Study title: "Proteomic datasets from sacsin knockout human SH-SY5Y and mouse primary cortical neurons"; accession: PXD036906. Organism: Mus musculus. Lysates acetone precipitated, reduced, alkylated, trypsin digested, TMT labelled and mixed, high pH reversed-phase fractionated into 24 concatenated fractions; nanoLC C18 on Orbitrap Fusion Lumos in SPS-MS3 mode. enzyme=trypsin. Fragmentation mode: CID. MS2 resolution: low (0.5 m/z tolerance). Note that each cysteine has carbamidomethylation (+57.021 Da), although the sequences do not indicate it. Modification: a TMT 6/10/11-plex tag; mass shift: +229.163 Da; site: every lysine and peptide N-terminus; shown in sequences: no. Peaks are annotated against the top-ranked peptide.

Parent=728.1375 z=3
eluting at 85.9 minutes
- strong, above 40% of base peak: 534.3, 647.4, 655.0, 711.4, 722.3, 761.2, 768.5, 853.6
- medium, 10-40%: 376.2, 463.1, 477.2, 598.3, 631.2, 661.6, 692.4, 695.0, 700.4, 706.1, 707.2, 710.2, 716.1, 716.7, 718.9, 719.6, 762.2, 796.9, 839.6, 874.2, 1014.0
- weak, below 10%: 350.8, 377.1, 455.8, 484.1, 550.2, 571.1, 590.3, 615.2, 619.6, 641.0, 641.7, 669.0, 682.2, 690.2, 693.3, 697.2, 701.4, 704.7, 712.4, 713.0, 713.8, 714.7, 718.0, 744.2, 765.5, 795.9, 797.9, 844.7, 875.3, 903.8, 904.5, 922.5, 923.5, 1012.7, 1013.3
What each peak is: b2 2+ (350.8) | y1 (376.2) | y1 isotope (377.1) | b4 2+ (455.8) | y2 (477.2) | y3 (590.3) | b7 2+ (598.3) | y4 (647.4) | b8 2+ (655.0) | b2 (700.4) | b2 isotope (701.4) | b9 2+ (711.4) | p-H2O 3+ (722.3) | y5 (761.2) | y5 isotope (762.2) | b10 2+ (768.5) | b11 2+ (796.9) | b12 2+ (853.6)
Sequence: IKPLGPMLLNGLTK - 99%
Formula: C93[13C]12H183N20[15N]3O23S
Theoretical neutral mass: 2181.3892 Da
Cleavages seen: 9 of 13
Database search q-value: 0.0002
Neutral mass: 2181.391 Da
Residues the ladder does not order: I1-K2, P3-L4, G5-M7